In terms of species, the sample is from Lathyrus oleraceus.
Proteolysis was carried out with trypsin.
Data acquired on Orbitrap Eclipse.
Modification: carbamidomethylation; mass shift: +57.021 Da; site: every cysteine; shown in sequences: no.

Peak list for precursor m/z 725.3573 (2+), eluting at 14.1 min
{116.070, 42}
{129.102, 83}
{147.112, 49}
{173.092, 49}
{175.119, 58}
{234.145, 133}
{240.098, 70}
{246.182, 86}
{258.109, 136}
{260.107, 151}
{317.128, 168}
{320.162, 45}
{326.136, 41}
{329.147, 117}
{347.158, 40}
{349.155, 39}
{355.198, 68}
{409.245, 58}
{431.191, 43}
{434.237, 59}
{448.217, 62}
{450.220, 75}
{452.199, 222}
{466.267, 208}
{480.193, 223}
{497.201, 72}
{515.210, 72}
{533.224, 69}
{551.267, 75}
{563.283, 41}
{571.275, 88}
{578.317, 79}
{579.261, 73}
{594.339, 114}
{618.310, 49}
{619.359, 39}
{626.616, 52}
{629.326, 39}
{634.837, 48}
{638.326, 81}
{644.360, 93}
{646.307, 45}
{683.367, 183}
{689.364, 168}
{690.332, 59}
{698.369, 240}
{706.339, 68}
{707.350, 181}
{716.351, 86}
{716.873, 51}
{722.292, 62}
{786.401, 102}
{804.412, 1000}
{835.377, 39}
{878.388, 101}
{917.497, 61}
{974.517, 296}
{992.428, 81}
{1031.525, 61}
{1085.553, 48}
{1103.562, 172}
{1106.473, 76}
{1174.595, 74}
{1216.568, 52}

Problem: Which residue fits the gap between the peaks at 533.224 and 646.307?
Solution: The gap amounts to 113.083; the matching residue is leucine or isoleucine (L/I) at residue mass 113.084.

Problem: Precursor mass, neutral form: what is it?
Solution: M = (m/z − 1.00728) × 2 = 1448.700 Da.

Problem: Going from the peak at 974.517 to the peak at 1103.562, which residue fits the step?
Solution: With a residue mass of 129.043, glutamate (E) matches the gap of 129.045.

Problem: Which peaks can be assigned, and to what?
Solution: 147.112 = y1+ | 234.145 = y2+ | 450.220 = y4+ | 578.317 = y5+ | 707.350 = y6+ | 804.412 = y7+ | 917.497 = y8+ | 974.517 = y9+ | 1103.562 = y10+ | 1174.595 = y11+ | 638.326 = y12++ | 347.158 = b4+ | 533.224 = b6+ | 646.307 = b7+ | 1216.568 = b12+ | 129.102 = y1-H2O+ | 690.332 = y6-NH3+ | 786.401 = y7-H2O+ | 1085.553 = y10-H2O+ | 629.326 = y12-H2O++ | 258.109 = b3-H2O+ | 329.147 = b4-H2O+ | 515.210 = b6-H2O+ | 618.310 = a7+ | 716.351 = p-H2O++ | 173.092 = int(TA) | 355.198 = int(PEK) | 571.275 = int(PEKTD)

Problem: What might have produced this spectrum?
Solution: SSTAEGIPEKTDSK - 99%

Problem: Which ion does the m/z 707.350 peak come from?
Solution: m/z 707.350 represents y6+, namely the last 6 residues (EKTDSK), charge 1+.

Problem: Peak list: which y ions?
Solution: y1, y2, y4, y5, y6, y7, y8, y9, y10, y11 and y12.

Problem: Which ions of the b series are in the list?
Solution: b4, b6, b7 and b12.